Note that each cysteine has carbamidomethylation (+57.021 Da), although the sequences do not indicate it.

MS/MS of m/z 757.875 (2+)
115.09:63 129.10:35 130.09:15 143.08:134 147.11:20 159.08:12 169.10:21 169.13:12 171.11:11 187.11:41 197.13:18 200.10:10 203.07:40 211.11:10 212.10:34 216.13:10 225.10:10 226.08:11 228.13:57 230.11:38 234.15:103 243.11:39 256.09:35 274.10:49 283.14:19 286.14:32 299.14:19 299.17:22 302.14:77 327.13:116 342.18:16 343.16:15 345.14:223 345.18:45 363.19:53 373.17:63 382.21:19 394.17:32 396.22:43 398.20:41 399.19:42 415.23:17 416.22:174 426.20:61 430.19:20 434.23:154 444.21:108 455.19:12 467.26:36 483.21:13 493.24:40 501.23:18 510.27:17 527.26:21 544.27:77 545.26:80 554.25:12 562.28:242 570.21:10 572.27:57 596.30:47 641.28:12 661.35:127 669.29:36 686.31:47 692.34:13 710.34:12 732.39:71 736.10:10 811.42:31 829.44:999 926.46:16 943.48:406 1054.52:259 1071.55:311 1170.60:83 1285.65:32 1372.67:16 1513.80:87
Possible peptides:
1. AASDVQNPAVQAESK, 99%
Theoretical neutral mass: 1513.7372 Da | Matched intensity: 89% | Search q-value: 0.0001 | Neutral mass: 1513.735 Da | Order not shown by the fragments: none
Peak labels: a2 115.09; y1-H2O 129.10; y1-NH3 130.09; b2 143.08; y1 147.11; internal AS 159.08; internal PA 169.10; internal AV 171.11; internal QA 200.10; internal SD 203.07; b3-H2O 212.10; y2-H2O 216.13; internal VQ 228.13; b3 230.11; y2 234.15; internal QN 243.11; internal ASD-H2O 256.09; internal ASD 274.10; internal NPA 283.14; internal AVQ 299.17; internal SDV 302.14; b4-H2O 327.13; internal VQN 342.18; internal DVQ 343.16; b4 345.14; y3-H2O 345.18; y3 363.19; internal ASDV 373.17; internal NPAV 382.21; internal PAVQ 396.22; y8++ 415.23; y4-H2O 416.22; b5-H2O 426.20; internal SDVQ 430.19; y4 434.23; b5 444.21; internal PAVQA 467.26; y10-H2O++ 527.26; y5-H2O 544.27; y5-NH3 545.26; b6-H2O 554.25; y5 562.28; b6 572.27; y6 661.35; b7-NH3 669.29; b7 686.31; y7 732.39; y8 829.44; y9-NH3 926.46; y9 943.48; y10-NH3 1054.52; y10 1071.55; y11 1170.60; y12 1285.65; y13 1372.67

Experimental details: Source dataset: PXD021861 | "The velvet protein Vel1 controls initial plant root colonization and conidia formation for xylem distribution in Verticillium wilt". The biological source of the sample is Verticillium dahliae JR2. Sample conditions: strain: JR2; material: mycelium; medium: potato dextrose medium; time: 72 h growth; extract: GFP-Trap affinity pull-down. enzyme=trypsin. Spectra from Q Exactive HF. Fragments with a clear isotope pattern were recalculated as singly charged ions.